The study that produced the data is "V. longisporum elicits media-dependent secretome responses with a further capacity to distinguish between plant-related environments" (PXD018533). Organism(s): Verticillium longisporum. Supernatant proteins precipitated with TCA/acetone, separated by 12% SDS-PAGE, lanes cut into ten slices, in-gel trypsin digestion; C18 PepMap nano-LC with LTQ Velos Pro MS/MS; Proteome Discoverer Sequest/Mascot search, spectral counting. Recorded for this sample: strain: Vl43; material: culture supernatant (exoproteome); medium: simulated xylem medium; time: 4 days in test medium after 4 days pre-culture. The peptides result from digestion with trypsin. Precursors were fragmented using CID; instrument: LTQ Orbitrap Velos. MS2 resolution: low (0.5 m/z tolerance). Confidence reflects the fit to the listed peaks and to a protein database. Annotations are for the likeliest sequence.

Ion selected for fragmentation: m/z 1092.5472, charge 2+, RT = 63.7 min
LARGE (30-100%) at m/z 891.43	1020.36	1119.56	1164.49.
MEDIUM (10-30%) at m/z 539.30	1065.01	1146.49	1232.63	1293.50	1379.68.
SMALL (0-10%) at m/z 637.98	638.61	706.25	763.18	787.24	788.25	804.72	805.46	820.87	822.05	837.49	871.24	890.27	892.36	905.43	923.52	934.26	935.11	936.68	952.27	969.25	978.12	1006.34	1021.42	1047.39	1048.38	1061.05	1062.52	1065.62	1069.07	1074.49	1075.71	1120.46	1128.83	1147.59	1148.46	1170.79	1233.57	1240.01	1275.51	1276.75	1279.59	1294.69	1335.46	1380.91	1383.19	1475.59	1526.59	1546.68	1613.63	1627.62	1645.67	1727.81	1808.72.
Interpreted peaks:
mz,ion
891.43,y8+
892.36,y8+ M+1
905.43,b9-H2O+
978.12,y18++
1006.34,y9+
1047.39,b11-H2O+
1119.56,y10+
1120.46,y10+ M+1
1275.51,b13-H2O+
1293.50,b13+
1294.69,b13+ M+1
1475.59,b15-H2O+
Peptide call: GGDVDHQVDAALDSLLVQFGK 0.90
Mods: none | Calculated mass: 2183.0859 Da | Bond coverage: 4 of 20 | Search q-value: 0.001